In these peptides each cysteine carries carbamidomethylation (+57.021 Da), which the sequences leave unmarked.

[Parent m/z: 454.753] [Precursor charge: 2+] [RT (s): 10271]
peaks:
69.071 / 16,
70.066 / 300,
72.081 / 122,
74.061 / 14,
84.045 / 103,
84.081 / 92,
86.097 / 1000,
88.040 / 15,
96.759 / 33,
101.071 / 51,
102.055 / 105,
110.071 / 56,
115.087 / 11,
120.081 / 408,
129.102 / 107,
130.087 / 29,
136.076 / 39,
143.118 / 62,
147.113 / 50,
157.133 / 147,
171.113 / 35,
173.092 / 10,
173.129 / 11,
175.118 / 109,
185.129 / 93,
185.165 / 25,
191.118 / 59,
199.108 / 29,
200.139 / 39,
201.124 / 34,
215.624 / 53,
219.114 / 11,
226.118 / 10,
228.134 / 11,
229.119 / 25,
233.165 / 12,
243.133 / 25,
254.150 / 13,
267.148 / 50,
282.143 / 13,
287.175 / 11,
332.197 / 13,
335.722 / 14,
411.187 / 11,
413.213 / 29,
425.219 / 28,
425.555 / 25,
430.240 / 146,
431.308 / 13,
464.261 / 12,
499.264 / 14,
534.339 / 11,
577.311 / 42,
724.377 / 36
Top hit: IAFFPASR, probability 90%
Formula: C44H65N11O10
Calculated monoisotopic mass: 907.4916 Da
Cleavages seen: 4 of 7
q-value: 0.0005
Residues whose order the peaks leave open: I1-A2, P5-S7
Interpreted peaks:
* 70.066 = Imm-P
* 86.097 = Imm-L/I
* 120.081 = Imm-F
* 157.133 = a2
* 175.118 = y1
* 185.129 = b2
* 191.118 = int AF-CO
* 215.624 = y4^2
* 219.114 = int AF
* 332.197 = b3
* 413.213 = y4-NH3
* 430.240 = y4
* 577.311 = y5
* 724.377 = y6

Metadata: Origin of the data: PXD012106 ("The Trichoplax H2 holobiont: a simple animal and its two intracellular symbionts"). The sample was taken from Trichoplax sp. H2. Recorded for this sample: material: whole animals. Digestion of the proteins employed trypsin. Instrument and fragmentation method: Q Exactive, HCD.